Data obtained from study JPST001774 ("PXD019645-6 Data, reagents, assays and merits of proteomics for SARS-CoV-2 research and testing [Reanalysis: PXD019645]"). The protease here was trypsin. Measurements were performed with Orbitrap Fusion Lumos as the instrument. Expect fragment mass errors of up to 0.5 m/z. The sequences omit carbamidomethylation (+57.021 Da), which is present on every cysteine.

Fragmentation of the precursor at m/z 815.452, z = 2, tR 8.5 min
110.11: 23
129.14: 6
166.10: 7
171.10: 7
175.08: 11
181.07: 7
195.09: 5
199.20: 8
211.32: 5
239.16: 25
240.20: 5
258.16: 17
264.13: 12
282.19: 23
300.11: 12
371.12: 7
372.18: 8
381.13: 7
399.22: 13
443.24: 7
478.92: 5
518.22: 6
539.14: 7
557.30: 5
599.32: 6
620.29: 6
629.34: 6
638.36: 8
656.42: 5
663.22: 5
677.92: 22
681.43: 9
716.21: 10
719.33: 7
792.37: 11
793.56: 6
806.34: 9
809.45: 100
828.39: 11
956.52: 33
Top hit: SSTPTTVFPIRAPQK, 99%
Chemical formula: C73H120N20O22
Theoretical neutral mass: 1628.8886 Da
Share of listed intensity explained: 55%
Bonds covered: 8 of 14
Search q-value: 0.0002
Order taken from the database: T5-V7, P9-I10, P13-K15
Interpreted peaks: y1-H2O at 129.14; b2 at 175.08; b3-H2O or y2-NH3 at 258.16; y3 at 372.18; y4 at 443.24; y8(2+) at 478.92; b6-H2O at 557.30; y5 at 599.32; y11-H2O(2+) at 620.29; y11(2+) at 629.34; b7-H2O at 656.42; y12(2+) at 677.92; y13-H2O(2+) at 719.33; y7-NH3 at 792.37; y7-NH3 isotope at 793.56; parent-H2O(2+) at 806.34; y7 at 809.45; y8 at 956.52